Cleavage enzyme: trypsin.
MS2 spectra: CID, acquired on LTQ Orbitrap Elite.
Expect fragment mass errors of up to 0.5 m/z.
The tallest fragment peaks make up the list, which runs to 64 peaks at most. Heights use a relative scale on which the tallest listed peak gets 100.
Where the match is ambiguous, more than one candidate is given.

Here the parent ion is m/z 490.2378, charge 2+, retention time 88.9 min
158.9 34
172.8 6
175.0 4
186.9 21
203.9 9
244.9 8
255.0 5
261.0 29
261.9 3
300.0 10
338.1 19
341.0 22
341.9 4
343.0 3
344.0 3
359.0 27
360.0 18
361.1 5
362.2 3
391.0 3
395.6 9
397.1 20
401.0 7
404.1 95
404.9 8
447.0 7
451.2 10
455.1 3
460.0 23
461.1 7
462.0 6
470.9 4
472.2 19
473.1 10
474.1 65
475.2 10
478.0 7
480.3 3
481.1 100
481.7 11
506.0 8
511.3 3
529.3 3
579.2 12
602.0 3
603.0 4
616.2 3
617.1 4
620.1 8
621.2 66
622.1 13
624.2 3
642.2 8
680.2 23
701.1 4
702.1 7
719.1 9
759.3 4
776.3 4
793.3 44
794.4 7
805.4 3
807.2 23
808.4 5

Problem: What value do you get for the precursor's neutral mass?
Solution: From (m/z − 1.00728) × 2 we get 978.461 Da.

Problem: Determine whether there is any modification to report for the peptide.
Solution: The answer is no.

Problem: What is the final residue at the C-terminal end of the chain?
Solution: Lysine, K.

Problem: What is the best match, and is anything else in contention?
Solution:
  GDWFNVGGK (99%)

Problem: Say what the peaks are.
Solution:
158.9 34 Imm-W
172.8 6 b2
175.0 4 unknown
186.9 21 y2-NH3
203.9 9 y2
244.9 8 unknown
255.0 5 unknown
261.0 29 y3
261.9 3 unknown
300.0 10 unknown
338.1 19 unknown
341.0 22 b3-H2O
341.9 4 unknown
343.0 3 unknown
344.0 3 unknown
359.0 27 b3
360.0 18 y4
361.1 5 y4 iso1
362.2 3 unknown
391.0 3 unknown
395.6 9 unknown
397.1 20 unknown
401.0 7 unknown
404.1 95 y7^2
404.9 8 unknown
447.0 7 unknown
451.2 10 unknown
455.1 3 unknown
460.0 23 unknown
461.1 7 unknown
462.0 6 unknown
470.9 4 unknown
472.2 19 unknown
473.1 10 unknown
474.1 65 y5
475.2 10 y5 iso1
478.0 7 unknown
480.3 3 unknown
481.1 100 precursor-H2O^2
481.7 11 unknown
506.0 8 b4
511.3 3 unknown
529.3 3 unknown
579.2 12 unknown
602.0 3 b5-H2O
603.0 4 b5-NH3
616.2 3 unknown
617.1 4 unknown
620.1 8 b5
621.2 66 y6
622.1 13 y6 iso1
624.2 3 unknown
642.2 8 unknown
680.2 23 unknown
701.1 4 b6-H2O
702.1 7 b6-NH3
719.1 9 b6
759.3 4 b7-NH3
776.3 4 b7
793.3 44 unknown
794.4 7 unknown
805.4 3 unknown
807.2 23 y7
808.4 5 y7 iso1

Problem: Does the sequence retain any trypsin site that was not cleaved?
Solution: No, none.

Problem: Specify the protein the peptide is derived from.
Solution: Bifunctional polyhydroxybutyrate synthase / ABC transporter periplasmic binding protein (ydcS, P76108), residues 128 to 136.

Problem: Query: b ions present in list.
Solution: b2, b3, b4, b5, b6 and b7.